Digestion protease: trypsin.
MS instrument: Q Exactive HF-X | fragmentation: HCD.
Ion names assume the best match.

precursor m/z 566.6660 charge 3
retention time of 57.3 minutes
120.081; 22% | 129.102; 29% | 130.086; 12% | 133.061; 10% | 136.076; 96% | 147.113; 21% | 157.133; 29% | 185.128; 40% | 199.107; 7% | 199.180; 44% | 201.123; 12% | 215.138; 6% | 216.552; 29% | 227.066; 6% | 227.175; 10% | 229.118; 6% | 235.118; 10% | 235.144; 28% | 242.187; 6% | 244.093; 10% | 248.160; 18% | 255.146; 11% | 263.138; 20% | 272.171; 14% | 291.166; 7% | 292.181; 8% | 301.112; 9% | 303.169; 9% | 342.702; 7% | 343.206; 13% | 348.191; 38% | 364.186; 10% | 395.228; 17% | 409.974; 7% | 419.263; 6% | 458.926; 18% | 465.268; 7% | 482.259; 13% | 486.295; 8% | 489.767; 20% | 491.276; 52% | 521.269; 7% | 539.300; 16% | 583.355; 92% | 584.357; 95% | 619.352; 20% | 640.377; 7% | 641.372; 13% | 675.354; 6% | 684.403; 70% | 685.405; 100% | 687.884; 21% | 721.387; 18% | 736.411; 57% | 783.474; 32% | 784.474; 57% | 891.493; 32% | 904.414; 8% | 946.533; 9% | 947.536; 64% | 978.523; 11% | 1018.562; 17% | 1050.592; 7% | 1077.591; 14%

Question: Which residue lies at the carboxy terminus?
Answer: K = lysine.

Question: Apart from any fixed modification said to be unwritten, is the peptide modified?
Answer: No, there is none to report.

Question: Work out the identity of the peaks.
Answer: 736.41: y13++; 491.28: y13+++; 199.18: a2; 129.10: y1-H2O; 120.08: F immonium; 687.88: y12++; 147.11: y1; 619.35: y11++; 248.16: y2; 458.93: y12+++; 395.23: y3; 130.09: y1-NH3; 227.18: b2

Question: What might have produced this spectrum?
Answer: LLPHIRGNVGFVFTK 99%
Probably co-isolated: LAYVTPTIPR, 2+, precursor 565.83. Ions: 185.13: b2; 272.17: y2; 348.19: b3; 583.36: y5; 684.40: y6; 783.47: y7; 946.53: y8